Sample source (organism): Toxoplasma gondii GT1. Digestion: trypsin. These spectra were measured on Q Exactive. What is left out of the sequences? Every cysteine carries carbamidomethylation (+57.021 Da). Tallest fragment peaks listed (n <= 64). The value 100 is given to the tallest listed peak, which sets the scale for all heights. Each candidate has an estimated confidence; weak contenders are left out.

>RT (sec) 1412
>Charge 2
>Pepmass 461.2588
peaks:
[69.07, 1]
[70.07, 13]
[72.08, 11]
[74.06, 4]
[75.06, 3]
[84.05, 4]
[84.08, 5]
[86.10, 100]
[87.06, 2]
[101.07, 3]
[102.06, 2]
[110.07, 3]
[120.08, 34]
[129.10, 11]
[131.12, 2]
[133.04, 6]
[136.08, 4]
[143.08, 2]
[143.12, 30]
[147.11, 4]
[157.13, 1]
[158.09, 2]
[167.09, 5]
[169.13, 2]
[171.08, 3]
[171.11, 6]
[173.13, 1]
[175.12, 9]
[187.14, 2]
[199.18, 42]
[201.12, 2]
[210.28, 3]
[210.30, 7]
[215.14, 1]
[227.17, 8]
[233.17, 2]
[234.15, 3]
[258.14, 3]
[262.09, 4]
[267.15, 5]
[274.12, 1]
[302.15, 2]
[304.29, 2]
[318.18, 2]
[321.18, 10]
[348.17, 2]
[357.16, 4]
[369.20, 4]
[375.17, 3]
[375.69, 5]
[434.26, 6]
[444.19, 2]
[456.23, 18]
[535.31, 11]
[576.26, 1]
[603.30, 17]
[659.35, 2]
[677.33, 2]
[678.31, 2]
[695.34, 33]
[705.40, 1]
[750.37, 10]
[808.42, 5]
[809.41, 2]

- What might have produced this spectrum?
  LLCTLSSK
P(correct): 99%

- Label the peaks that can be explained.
  147.11: y1, 234.15: y2, 321.18: y3, 434.26: y4, 535.31: y5, 695.34: y6, 348.17: y6++, 808.42: y7, 227.17: b2, 129.10: y1-H2O, 677.33: y6-H2O, 678.31: y6-NH3, 369.20: b3-H2O, 199.18: a2, 173.13: internal-LS-CO, 187.14: internal-TL-CO, 201.12: internal-LS, 215.14: internal-TL, 262.09: internal-CT, 274.12: internal-LC, 357.16: internal-LCT-H2O, 375.17: internal-LCT, 74.06: T immonium, 84.08: K-NH3 immonium, 86.10: L/I immonium, 133.04: C(cam) immonium

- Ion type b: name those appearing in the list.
  b2.

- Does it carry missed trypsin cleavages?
  No.